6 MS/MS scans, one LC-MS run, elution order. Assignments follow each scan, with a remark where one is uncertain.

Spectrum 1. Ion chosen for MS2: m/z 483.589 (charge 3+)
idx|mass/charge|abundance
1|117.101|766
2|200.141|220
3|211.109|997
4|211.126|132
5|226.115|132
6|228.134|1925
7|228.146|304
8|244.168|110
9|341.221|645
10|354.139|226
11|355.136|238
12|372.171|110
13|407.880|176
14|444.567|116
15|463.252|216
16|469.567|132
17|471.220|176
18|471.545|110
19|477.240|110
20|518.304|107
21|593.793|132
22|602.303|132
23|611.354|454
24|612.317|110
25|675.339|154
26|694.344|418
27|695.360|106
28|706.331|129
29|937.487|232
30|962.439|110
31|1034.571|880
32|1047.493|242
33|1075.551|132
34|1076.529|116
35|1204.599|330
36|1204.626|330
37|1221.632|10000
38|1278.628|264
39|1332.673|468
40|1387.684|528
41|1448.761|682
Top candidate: VQPQNHQTQQLK (tentative)
Fragment annotation: 200.141 is a2 | 211.109 is b2-NH3 | 228.134 is b2 | 407.880 is y10+++ | 675.339 is y11++ | 706.331 is PQNHQT internal | 1204.599 is y10-NH3 | 1221.632 is y10 | 1332.673 is y11-NH3 | 1448.761 is p

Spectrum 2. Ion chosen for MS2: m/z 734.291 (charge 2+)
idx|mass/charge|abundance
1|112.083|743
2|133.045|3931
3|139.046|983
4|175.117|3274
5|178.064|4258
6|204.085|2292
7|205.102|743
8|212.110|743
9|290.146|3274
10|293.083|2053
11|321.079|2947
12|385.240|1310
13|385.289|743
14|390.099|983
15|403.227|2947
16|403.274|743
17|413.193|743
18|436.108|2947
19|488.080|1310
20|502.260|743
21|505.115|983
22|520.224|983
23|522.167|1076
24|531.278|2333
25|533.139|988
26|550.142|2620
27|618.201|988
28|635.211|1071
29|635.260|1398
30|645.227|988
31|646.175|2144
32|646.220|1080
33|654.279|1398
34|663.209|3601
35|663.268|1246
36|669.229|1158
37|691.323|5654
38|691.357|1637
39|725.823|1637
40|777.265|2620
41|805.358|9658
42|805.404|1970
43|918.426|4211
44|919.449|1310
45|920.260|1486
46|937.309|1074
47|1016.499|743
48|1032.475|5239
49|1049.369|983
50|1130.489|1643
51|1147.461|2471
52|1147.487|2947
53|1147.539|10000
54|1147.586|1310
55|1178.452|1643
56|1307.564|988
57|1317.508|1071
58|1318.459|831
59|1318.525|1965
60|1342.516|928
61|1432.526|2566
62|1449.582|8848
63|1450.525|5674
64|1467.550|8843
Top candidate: C[+57.0215]C[+57.0215]DNLNC[+57.0215]QLDR (confident)
PTMs: carbamidomethylation on C1, carbamidomethylation on C2 and carbamidomethylation on C7
Monoisotopic mass: 1466.5701 Da
Order not shown by the fragments: none
Fragment annotation: 133.045 is a1 | 175.117 is y1 | 290.146 is y2 | 403.227 is y3 | 550.142 is b4 | 654.279 is y10++ | 691.323 is y5 | 777.265 is b6 | 805.358 is y6 | 920.260 is b7-NH3 | 937.309 is b7 | 1032.475 is y8 | 1130.489 is y9-NH3 | 1147.539 is y9 | 1178.452 is b9 | 1307.564 is y10

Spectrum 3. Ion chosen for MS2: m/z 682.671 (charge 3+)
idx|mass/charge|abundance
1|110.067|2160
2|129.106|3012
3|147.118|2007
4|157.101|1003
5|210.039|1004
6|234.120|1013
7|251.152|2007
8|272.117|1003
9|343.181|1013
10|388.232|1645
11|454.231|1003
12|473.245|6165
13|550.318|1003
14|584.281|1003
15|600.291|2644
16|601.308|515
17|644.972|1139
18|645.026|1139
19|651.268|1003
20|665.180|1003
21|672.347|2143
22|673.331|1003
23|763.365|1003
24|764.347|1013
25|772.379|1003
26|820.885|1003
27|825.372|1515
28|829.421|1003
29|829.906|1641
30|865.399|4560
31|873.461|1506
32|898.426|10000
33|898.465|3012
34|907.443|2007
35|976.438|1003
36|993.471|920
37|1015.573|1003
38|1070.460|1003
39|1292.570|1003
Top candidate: IHHDVNEADRNLQDLEK (fairly confident)
PTMs: none
Monoisotopic mass: 2044.9926 Da
Order not shown by the fragments: V5-E7, A8-D9, R10-K17
Fragment annotation: 251.152 is b2 | 601.308 is y10++ | 644.972 is y16+++ | 763.365 is b13-NH3++ | 772.379 is y13++ | 820.885 is b14-NH3++ | 829.906 is y14++ | 898.426 is y15++ | 1015.573 is y8

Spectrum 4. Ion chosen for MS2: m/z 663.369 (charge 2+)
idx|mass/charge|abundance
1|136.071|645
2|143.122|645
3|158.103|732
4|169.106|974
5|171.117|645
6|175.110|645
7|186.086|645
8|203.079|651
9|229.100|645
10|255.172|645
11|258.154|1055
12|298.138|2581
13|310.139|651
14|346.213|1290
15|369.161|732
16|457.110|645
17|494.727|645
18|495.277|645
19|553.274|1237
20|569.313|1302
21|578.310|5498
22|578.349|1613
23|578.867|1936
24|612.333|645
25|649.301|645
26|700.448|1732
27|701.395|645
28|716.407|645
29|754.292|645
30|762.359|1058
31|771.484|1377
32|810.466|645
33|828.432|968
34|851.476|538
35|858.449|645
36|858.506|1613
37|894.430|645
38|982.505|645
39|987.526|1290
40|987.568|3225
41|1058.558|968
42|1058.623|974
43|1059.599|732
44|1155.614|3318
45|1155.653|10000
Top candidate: AVPAESAIQLAQK (fairly confident)
PTMs: none
Monoisotopic mass: 1324.7351 Da
Order not shown by the fragments: A1-V2, P3-A4, E5-S6, I8-L10, A11-K13
Fragment annotation: 143.122 is a2 | 171.117 is b2 | 346.213 is y3 | 700.448 is y6 | 771.484 is y7 | 987.568 is y9 | 1155.653 is y11

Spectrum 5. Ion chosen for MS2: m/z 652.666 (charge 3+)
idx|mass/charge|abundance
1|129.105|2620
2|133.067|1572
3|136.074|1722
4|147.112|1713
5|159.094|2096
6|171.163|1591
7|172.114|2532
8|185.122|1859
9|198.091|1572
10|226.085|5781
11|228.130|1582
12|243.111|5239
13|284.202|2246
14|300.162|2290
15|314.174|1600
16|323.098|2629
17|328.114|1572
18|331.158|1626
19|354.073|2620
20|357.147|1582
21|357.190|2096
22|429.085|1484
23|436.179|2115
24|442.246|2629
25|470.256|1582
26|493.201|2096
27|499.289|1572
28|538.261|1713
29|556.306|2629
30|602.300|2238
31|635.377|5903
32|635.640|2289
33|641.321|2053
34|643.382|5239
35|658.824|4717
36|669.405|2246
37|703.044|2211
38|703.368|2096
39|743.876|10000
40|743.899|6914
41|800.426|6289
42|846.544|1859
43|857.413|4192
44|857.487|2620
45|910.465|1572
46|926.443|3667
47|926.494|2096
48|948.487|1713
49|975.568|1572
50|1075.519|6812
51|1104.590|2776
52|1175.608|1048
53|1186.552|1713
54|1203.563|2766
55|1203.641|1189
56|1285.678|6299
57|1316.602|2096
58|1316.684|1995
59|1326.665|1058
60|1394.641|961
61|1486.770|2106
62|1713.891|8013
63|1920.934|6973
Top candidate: NQNIGILQFDHVEEATK (fairly confident)
PTMs: none
Monoisotopic mass: 1954.9749 Da
Order not shown by the fragments: N1-Q2, G5-I6, F9-T16
Fragment annotation: 129.105 is y1-H2O | 147.112 is y1 | 226.085 is b2-NH3 | 243.111 is b2 | 357.147 is b3 | 538.261 is y9++ | 658.824 is y11++ | 743.876 is y13++ | 800.426 is y14++ | 1075.519 is y9 | 1186.552 is y10-NH3 | 1203.563 is y10 | 1486.770 is y13 | 1713.891 is y15

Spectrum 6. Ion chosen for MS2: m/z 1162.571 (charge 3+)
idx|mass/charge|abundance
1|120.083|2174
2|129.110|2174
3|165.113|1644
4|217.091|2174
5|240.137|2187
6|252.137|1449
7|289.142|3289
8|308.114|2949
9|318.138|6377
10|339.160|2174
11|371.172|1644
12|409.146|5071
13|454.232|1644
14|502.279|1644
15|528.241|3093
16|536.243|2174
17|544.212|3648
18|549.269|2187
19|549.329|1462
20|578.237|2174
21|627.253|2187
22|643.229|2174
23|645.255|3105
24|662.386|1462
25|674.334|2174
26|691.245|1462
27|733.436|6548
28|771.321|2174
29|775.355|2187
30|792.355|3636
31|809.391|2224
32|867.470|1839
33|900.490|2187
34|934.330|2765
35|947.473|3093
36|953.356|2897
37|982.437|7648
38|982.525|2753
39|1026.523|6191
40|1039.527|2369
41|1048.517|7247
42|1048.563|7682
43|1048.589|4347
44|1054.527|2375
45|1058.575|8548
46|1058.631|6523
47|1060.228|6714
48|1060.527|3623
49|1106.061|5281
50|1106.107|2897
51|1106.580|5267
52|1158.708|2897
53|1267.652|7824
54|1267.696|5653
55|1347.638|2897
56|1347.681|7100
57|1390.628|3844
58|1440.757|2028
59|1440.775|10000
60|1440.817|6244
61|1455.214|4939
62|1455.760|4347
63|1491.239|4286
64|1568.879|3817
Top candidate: FC[+57.0215]TPASQC[+57.0215]PIIDPDWEKPEGVPIDAIIFGGR (fairly confident)
PTMs: carbamidomethylation on C2 and carbamidomethylation on C8
Monoisotopic mass: 3484.6795 Da
Order not shown by the fragments: F1-T3, P4-A5, S6-Q7, P9-I11, P13-E16, P18-D24, I26-R31
Fragment annotation: 120.083 is immonium F | 371.172 is C[+57.0215]PI internal | 409.146 is b3 | 662.386 is y6 | 733.436 is y7 | 1026.523 is y28+++ | 1039.527 is y19-H2O++ | 1048.563 is y19++ | 1106.061 is y20++ | 1267.652 is y23++ | 1347.681 is y24++ | 1390.628 is b12 | 1440.775 is y14 | 1455.214 is y26++ | 1568.879 is y15

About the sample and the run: The sample is from Opisthorchis viverrini. The study characterises the proteome of the larger extracellular vesicles (microvesicles pelleting at 15,000 g) released by the liver fluke Opisthorchis viverrini. Vesicles were split into surface-exposed peptides, luminal cargo and membrane-associated proteins, and each fraction was analysed by LC-MS/MS. Conditions of this sample: material: extracellular vesicles pelleting at 15,000 g (microvesicles); extract: EV cargo (luminal) proteins. Protein cleavage by trypsin. The experiment used TripleTOF 6600 as its mass spectrometer.